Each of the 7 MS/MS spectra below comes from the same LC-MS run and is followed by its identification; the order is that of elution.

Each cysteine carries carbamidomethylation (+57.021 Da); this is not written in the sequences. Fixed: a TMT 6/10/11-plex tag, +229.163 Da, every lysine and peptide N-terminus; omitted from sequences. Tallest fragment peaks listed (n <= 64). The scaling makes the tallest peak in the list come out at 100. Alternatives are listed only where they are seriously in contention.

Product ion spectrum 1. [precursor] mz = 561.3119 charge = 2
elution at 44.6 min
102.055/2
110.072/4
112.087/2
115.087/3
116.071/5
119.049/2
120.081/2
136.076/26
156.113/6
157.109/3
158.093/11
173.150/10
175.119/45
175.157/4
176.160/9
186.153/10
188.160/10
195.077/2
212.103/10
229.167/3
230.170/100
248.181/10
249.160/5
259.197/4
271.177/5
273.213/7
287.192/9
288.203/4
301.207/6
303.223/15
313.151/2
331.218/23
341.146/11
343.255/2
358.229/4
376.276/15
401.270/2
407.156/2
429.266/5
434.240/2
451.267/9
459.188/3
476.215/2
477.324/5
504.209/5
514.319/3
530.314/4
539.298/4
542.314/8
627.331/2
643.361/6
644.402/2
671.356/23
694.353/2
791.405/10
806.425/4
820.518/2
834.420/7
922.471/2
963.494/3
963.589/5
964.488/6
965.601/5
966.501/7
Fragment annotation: imm(E) = 102.055, imm(R-NH3) = 112.087, imm(Y) = 136.076, y(1)-H2O = 157.109, y(1)-NH3 = 158.093, y(1) = 175.119, whole tag = 230.170, y(2)-NH3 = 271.177, y(2) = 288.203, a(1) = 303.223, b(1) = 331.218, internal-PNE = 341.146, internal-NEY = 407.156, y(3)-NH3 = 434.240, y(3) = 451.267, internal-PNEY = 504.209, a(3) = 514.319, b(3) = 542.314, a(4) = 643.361, b(4) = 671.356, y(5) = 694.353, y(6) = 791.405, a(5) = 806.425, b(5) = 834.420
Interpretation: TPNEYIR (high)
PTMs: only the fixed ones
Mass error: +1.1 ppm
Matched intensity: 62%
Backbone bonds with an ion: 6 of 6

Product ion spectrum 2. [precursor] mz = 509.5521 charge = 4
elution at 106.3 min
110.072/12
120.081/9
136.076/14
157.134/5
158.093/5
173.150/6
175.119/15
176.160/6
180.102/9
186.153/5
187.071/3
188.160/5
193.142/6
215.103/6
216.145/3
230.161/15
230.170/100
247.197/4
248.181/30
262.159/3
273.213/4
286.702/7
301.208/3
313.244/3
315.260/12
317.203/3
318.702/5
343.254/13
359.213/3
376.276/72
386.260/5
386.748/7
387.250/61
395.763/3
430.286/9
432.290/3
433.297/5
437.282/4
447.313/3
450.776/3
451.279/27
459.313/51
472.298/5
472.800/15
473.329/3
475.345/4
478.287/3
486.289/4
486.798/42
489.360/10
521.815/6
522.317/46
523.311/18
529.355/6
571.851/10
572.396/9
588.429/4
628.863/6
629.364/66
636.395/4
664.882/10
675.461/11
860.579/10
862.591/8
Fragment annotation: internal-AD = 187.071, internal-VD = 215.103, y(2)-CH4SO 2+ = 230.161, whole tag = 230.170, y(2) 2+ = 262.159, y(3)-CH4SO 2+ = 286.702, y(3) 2+ = 318.702, y(1) = 376.276, b(3) 2+ = 387.250, b(4) 2+ = 451.279, y(2)-CH4SO = 459.313, b(5)-NH3 2+ = 478.287, b(5) 2+ = 486.798, b(6) 2+ = 522.317, y(2) = 523.311, b(7) 2+ = 571.851, y(3)-CH4SO = 572.396, b(8) 2+ = 629.364, y(3) = 636.395, b(9) 2+ = 664.882
Interpretation: KADQAAVDAALM(+15.99)K (high)
PTMs: oxidation on M12
Mass error: +2.0 ppm
Matched intensity: 64%
Backbone bonds with an ion: 10 of 12
Species: Emiliania huxleyi

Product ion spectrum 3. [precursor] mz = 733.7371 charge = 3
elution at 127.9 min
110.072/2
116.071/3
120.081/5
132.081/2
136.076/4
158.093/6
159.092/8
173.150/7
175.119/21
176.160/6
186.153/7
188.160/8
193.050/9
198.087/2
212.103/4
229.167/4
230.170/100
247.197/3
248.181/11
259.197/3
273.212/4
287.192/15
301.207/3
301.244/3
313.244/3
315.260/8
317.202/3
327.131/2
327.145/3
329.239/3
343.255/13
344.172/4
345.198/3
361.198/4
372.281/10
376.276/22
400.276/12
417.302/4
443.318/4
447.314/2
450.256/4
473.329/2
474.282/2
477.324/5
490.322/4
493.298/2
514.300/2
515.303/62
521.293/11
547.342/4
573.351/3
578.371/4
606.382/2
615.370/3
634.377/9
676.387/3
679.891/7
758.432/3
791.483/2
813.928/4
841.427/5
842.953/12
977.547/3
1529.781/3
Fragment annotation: y(1)-NH3 = 158.093, imm(W) = 159.092, y(1) = 175.119, whole tag = 230.170, a(1) = 259.197, b(1) = 287.192, internal-DPN = 327.131, y(2)-NH3 = 344.172, y(2) = 361.198, a(2) = 372.281, b(2) = 400.276, y(3) = 474.282, b(3) = 515.303, y(4) = 573.351, y(8) 2+ = 615.370, y(9) 2+ = 679.891, y(6) = 758.432, b(11) 2+ = 813.928, b(6) = 841.427, y(12) 2+ = 842.953
Interpretation: GLDPNDENKGQVLWR (high)
PTMs: only the fixed ones
Mass error: +2.0 ppm
Matched intensity: 57%
Backbone bonds with an ion: 10 of 14

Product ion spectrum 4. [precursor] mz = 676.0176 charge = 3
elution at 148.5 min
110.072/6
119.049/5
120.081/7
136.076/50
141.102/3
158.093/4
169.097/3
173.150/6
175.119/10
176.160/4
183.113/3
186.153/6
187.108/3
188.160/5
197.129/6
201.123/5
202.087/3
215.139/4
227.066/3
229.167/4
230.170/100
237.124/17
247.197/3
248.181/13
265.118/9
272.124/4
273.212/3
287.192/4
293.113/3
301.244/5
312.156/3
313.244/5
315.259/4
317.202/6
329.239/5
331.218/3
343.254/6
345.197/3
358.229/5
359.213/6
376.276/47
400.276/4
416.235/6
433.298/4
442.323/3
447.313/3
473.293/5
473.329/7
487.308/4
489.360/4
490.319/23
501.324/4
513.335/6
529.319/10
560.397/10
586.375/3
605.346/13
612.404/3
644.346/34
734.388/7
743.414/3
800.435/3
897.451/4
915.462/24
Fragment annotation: imm(Y) = 136.076, internal-IT-H2O = 197.129, internal-IT = 215.139, whole tag = 230.170, internal-TY-CO = 237.124, internal-TY = 265.118, internal-DVG = 272.124, internal-YE = 293.113, a(1) = 331.218, b(1) = 359.213, y(1) = 376.276, b(2) = 416.235, y(2)-NH3 = 473.293, y(2) = 490.319, a(3) = 501.324, b(3) = 529.319, y(3) = 605.346, b(4) = 644.346, y(4) = 734.388, b(5) = 743.414, b(6) = 800.435, y(5) = 897.451, b(7) = 915.462
Interpretation: EGIDVGDITYEDNK (high)
PTMs: only the fixed ones
Mass error: +0.1 ppm
Matched intensity: 66%
Backbone bonds with an ion: 12 of 13
Species: Emiliania huxleyi

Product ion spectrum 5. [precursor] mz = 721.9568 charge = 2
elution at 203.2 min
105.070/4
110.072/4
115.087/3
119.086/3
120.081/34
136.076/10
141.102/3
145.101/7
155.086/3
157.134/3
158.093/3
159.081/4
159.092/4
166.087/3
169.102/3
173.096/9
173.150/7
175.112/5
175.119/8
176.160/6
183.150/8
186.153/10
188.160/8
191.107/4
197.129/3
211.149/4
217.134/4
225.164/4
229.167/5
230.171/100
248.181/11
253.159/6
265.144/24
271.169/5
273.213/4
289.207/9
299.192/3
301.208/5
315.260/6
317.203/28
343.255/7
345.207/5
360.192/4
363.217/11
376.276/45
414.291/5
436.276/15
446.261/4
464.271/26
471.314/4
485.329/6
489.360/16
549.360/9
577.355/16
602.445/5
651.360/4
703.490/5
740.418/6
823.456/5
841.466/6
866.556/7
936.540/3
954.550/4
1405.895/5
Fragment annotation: imm(F) = 120.081, imm(Y) = 136.076, whole tag = 230.171, a(1) = 289.207, b(1) = 317.203, y(1) = 376.276, a(2) = 436.276, b(2)-H2O = 446.261, b(2) = 464.271, y(2) = 489.360, a(3) = 549.360, b(3) = 577.355, y(3) = 602.445, y(4) = 703.490, b(4) = 740.418, b(5)-H2O = 823.456, b(5) = 841.466, y(5) = 866.556, b(6)-H2O = 936.540, b(6) = 954.550
Interpretation: SFIYTILK (high)
PTMs: only the fixed ones
Mass error: +2.8 ppm
Matched intensity: 58%
Backbone bonds with an ion: 7 of 7

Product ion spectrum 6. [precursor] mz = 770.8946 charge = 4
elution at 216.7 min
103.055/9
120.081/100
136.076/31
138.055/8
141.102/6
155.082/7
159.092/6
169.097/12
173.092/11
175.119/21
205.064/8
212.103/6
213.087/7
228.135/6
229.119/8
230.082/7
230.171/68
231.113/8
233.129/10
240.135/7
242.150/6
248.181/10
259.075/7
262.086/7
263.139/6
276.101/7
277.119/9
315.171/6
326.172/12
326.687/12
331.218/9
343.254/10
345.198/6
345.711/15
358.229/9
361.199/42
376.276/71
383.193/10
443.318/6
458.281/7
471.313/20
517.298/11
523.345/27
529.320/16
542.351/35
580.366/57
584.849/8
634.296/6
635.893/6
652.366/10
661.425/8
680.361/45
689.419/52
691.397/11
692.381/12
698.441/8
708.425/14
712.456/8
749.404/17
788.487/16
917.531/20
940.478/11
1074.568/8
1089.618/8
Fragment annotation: imm(F) = 120.081, internal-M(+15.99)G = 205.064, internal-GVA = 228.135, internal-VE = 229.119, whole tag = 230.171, internal-LQ = 242.150, internal-M(+15.99)GG = 262.086, internal-M(+15.99)Q = 276.101, internal-EF = 277.119, b(2) = 358.229, y(1) = 376.276, a(3) = 443.318, b(3) = 471.313, y(2) = 523.345, b(4) = 542.351, y(3) = 580.366, a(5) = 661.425, b(5) = 689.419, y(4)-NH3 = 691.397, y(4) = 708.425, b(6) = 788.487, b(7) = 917.531
Interpretation: AGIAFVEFESEM(+15.99)QSGVAM(+15.99)GGLQGFK (fairly high)
PTMs: oxidation on M12 and oxidation on M18
Mass error: +3.0 ppm
Matched intensity: 54%
Backbone bonds with an ion: 10 of 24

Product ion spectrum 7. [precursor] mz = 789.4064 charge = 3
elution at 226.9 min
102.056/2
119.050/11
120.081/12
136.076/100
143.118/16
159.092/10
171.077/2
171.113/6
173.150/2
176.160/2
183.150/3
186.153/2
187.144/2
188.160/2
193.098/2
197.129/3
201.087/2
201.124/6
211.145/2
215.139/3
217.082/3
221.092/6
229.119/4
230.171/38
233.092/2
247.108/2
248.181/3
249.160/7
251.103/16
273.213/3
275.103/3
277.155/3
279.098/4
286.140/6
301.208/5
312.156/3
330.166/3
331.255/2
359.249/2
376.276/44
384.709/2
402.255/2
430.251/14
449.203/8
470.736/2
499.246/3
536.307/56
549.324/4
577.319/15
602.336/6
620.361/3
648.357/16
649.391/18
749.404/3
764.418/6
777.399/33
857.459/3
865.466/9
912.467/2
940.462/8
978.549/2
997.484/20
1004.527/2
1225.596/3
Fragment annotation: imm(E) = 102.056, imm(F) = 120.081, imm(Y) = 136.076, internal-GI-CO = 143.118, internal-GI = 171.113, internal-LT-CO = 187.144, internal-YG-CO = 193.098, internal-LT-H2O = 197.129, internal-AE = 201.087, internal-ID-CO = 201.124, internal-LT = 215.139, internal-TD = 217.082, internal-YG = 221.092, internal-ID = 229.119, whole tag = 230.171, internal-YL-CO = 249.160, internal-DY-CO = 251.103, a(1) = 273.213, internal-YL = 277.155, internal-DY = 279.098, internal-GID = 286.140, b(1) = 301.208, internal-LTD-H2O = 312.156, internal-LTD = 330.166, y(1)-NH3 = 359.249, y(1) = 376.276, a(2) = 402.255, b(2) = 430.251, internal-YGID = 449.203, y(2) = 536.307, a(3) = 549.324, b(3) = 577.319, a(4) = 620.361, b(4) = 648.357, y(3) = 649.391, a(5) = 749.404, y(4) = 764.418, b(5) = 777.399, y(5) = 865.466, a(6) = 912.467, b(6) = 940.462, y(6) = 978.549, b(7) = 997.484, b(9) = 1225.596
Interpretation: AEFAEYGIDYLTDLCK (high)
PTMs: only the fixed ones
Mass error: +2.4 ppm
Matched intensity: 89%
Backbone bonds with an ion: 14 of 15

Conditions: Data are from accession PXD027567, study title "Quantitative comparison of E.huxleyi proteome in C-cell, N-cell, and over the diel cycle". This one is from Emiliania huxleyi. The sample was digested using trypsin. Fragmentation by HCD; spectra measured on Q Exactive HF.